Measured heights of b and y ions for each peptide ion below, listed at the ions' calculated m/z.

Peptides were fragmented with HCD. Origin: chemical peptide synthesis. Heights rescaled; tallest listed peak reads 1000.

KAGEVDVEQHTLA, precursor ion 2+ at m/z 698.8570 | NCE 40
200.139, 588 b2
203.139, 176 y2
257.161, 235 b3
386.203, 471 b4
441.246, 588 y4
485.272, 529 b5
547.267, 353 b10^2
569.304, 59 y5
597.791, 176 b11^2
600.299, 941 b6
698.347, 59 y6
699.367, 647 b7
828.410, 706 b8
956.468, 1000 b9

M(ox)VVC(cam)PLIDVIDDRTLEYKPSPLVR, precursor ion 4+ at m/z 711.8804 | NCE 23
247.111, 571 b2
334.708, 95 y6^2
346.180, 524 b3
480.287, 95 y8^2
506.210, 95 b4
634.355, 95 y16^3
668.409, 381 y6
710.392, 48 y18^3
780.437, 905 y20^3
833.781, 952 y21^3
866.804, 1000 y22^3
899.826, 48 y23^3
901.494, 48 y15^2
944.458, 48 b8
1008.542, 95 y17^2
1170.152, 143 y20^2

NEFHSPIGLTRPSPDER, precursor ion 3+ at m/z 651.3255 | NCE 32
175.119, 150 y1
244.093, 280 b2
304.162, 1000 y2
391.161, 120 b3
479.241, 10 y8^2
528.220, 100 b4
564.294, 130 y10^2
615.252, 100 b5
620.836, 40 y11^2
626.825, 20 b11^2
669.362, 690 y12^2
700.326, 110 y6
712.878, 940 y13^2
781.408, 610 y14^2
824.908, 180 b15^2
825.389, 130 b7
854.942, 240 y15^2
919.463, 10 y16^2

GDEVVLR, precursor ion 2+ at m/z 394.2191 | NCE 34
173.056, 450 b2
175.119, 660 y1
288.203, 470 y2
302.098, 160 b3
387.271, 1000 y3
486.340, 670 y4
615.382, 370 y5

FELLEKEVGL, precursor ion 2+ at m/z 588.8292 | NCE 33
132.102, 120 y1
189.123, 210 y2
277.118, 1000 b2
288.192, 20 y3
390.202, 210 b3
417.234, 20 y4
503.286, 20 b4
545.329, 160 y5
632.329, 20 b5
674.372, 180 y6
787.456, 130 y7
889.467, 70 b7
900.540, 120 y8
988.535, 20 b8
1029.583, 20 y9
1045.556, 10 b9

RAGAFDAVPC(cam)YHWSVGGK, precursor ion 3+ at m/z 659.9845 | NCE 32
147.113, 90 y1
204.134, 40 y2
261.156, 150 y3
309.653, 50 b6^2
345.172, 50 b7^2
356.204, 50 b4
360.224, 40 y4
385.701, 40 y7^2
447.256, 100 y5
467.233, 10 y8^2
503.272, 40 b5
547.248, 50 y9^2
595.774, 750 y10^2
618.299, 660 b6
633.336, 170 y6
673.309, 90 b12^2
689.337, 1000 b7
766.349, 20 b13^2
770.394, 160 y7
788.405, 580 b8
809.865, 30 b14^2
916.420, 10 b17^2
933.458, 140 y8
1045.488, 40 b10
1093.488, 70 y9
1190.541, 500 y10
1208.552, 20 b11

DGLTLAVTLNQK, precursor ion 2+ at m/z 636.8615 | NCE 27
147.113, 30 y1
173.056, 40 b2
275.171, 40 y2
286.140, 260 b3
387.187, 310 b4
389.214, 250 y3
494.295, 40 y9^2
500.271, 90 b5
502.298, 140 y4
571.309, 140 b6
603.346, 450 y5
670.377, 40 b7
702.414, 570 y6
771.425, 20 b8
773.452, 1000 y7
886.536, 490 y8
987.583, 480 y9

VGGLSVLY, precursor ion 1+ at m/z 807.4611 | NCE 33
157.097, 71 b2
182.081, 71 y1
214.119, 810 b3
295.165, 595 y2
327.203, 548 b4
414.235, 1000 b5
513.303, 452 b6
626.387, 119 b7

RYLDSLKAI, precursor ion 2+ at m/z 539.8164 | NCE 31
132.102, 80 y1
203.139, 140 y2
331.234, 100 y3
438.751, 30 b7^2
444.318, 10 y4
474.269, 640 b8^2
548.283, 270 b4
635.315, 270 b5
748.399, 1000 b6
876.494, 320 b7
947.531, 20 b8

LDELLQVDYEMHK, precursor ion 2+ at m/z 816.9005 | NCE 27
147.113, 73 y1
229.118, 327 b2
284.172, 164 y2
358.161, 1000 b3
415.212, 146 y3
471.245, 782 b4
544.255, 91 y4
581.782, 127 y9^2
584.329, 236 b5
638.324, 146 y10^2
702.845, 200 y11^2
707.318, 236 y5
712.388, 146 b6
760.359, 91 y12^2
811.456, 109 b7
822.345, 636 y6
921.413, 818 y7
926.483, 36 b8
1049.472, 1000 y8
1162.556, 746 y9
1275.640, 146 y10